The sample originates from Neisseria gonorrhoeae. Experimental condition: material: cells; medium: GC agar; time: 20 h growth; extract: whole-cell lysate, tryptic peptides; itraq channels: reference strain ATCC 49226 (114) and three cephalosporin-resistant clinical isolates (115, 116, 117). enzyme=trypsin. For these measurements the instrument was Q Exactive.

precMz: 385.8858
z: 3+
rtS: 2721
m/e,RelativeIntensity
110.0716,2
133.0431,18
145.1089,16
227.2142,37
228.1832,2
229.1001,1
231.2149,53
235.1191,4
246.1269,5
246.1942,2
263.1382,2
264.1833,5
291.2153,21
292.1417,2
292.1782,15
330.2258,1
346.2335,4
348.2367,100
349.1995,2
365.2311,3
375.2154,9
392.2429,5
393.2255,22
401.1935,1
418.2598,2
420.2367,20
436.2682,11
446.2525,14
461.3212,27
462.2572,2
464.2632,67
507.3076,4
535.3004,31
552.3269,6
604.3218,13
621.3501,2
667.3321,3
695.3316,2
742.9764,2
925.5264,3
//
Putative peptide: (+144.10)-FTAAC(+57.02)LGK(+144.10)
Conf.: 0.99
Elemental formula: C46[13C]6H86N12[15N]2O13S
Precursor error: -0.5 ppm
Share of listed intensity explained: 71%
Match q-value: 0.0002
From protein: Enoyl-[acyl-carrier-protein] reductase [NADH] (fabI, A0A1D3INF0)
Taxon: Neisseria gonorrhoeae
Labelled peaks: y1 291.22, y2 348.24, y3 461.32, y4 621.35, b1 292.18, b2 393.23, b3 464.26, b4 535.30, b5 695.33, y2-H2O 330.23, y4-NH3 604.32, b2-H2O 375.22, b3-H2O 446.25, a1 264.18, a2 365.23, a3 436.27, a4 507.31, a5 667.33, imm(C(cam)) 133.04, intact tag 145.11